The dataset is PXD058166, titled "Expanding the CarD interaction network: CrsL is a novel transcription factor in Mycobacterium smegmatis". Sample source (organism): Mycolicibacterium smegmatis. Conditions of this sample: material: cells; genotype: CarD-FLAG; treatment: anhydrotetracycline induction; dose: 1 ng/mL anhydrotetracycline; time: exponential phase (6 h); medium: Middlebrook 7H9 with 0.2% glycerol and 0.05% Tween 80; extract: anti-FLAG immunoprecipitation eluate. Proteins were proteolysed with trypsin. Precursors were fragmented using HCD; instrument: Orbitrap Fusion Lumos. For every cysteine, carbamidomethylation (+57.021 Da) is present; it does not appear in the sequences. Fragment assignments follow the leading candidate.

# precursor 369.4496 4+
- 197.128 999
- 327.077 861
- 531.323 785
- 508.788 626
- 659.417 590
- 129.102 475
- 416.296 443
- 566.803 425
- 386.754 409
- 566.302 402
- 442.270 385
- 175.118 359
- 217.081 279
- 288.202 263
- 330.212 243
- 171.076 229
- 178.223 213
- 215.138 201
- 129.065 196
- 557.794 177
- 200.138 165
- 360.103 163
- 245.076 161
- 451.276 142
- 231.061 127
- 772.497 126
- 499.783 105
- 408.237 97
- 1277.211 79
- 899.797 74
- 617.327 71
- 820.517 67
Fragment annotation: {"y4": 531.323, "y8 2+": 508.788, "y5": 659.417, "y3": 416.296, "y9 2+ isotope": 566.803, "y6 2+": 386.754, "y9 2+": 566.302, "y7-H2O 2+": 442.270, "y1": 175.118, "TD internal": 217.081, "y2": 288.202, "y5 2+": 330.212, "a2": 215.138, "y9-NH3 2+": 557.794, "y3-NH3 2+": 200.138, "DDE internal": 360.103, "DE internal": 245.076, "y7 2+": 451.276, "DD internal": 231.061, "y6": 772.497, "y8-H2O 2+": 499.783}
Candidate: ELTDDELKDKLR (99%)
Mods: none
Calculated monoisotopic mass: 1473.7675 Da
Bond coverage: 9 of 11
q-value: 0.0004
From protein: Large ribosomal subunit protein uL29 (rpmC, A0QSD9)
Protein positions: 12-23
Stretches of unproven order: E1-T3